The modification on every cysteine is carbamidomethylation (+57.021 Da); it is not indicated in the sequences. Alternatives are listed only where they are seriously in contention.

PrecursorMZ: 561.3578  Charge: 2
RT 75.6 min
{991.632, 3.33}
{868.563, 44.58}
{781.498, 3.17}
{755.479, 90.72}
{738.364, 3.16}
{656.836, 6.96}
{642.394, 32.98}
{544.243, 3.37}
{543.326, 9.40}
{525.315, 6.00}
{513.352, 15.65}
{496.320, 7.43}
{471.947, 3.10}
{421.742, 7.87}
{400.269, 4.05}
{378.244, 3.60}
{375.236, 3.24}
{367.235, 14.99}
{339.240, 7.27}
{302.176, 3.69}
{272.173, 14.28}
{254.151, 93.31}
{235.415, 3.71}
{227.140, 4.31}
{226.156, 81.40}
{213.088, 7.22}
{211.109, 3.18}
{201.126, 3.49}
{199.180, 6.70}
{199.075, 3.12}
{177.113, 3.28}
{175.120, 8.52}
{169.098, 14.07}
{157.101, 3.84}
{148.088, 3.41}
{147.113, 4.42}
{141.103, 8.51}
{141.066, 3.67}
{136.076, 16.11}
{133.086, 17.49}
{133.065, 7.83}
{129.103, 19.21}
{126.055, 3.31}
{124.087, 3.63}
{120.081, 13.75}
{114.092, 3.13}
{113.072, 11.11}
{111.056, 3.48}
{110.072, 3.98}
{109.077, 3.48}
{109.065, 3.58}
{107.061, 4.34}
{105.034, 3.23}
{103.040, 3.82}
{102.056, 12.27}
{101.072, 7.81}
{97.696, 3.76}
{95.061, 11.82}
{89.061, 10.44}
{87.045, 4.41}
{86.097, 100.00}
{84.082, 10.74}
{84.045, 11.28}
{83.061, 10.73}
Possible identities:
1. [+26.0157]-NLILELKPR | 0.85
PTMs: an acetaldehyde adduct on the N-terminus
Theoretical neutral mass: 1120.6968 Da
Error: +3.8 ppm
Matched intensity: 66%
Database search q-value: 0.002
Observed mass: 1120.701 Da
Annotated peaks: y1 at 175.120 | y2 at 272.173 | y3 at 400.269 | y4 at 513.352 | y5 at 642.394 | y6 at 755.479 | y6^2+ at 378.244 | y7 at 868.563 | b1 at 141.066 | b2 at 254.151 | b3 at 367.235 | a1 at 113.072 | a2 at 226.156 | a3 at 339.240 | E-H2O immonium at 84.045 | K-NH3 immonium at 84.082 | L/I immonium at 86.097 | E immonium at 102.056

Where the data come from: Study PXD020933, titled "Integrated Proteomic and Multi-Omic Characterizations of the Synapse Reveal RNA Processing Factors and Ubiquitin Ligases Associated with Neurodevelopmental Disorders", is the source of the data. Species listed for the study: Homo sapiens and Mus musculus. The study maps the composition of the excitatory synapse by proteomics of postsynaptic density (PSD) preparations from human iPSC-derived induced neurons and third-trimester fetal human cortex. It also maps the interactors of the neurodevelopmental disorder proteins CUL3 and DDX3X by immunoprecipitation from adult mouse cortex, with IgG as control. Sample conditions: material: cortex; genotype: wild type; treatment: immunoprecipitation with anti-CUL3; time: adult; extract: immunoprecipitate. Proteins were proteolysed with trypsin. Setup: Q Exactive, HCD.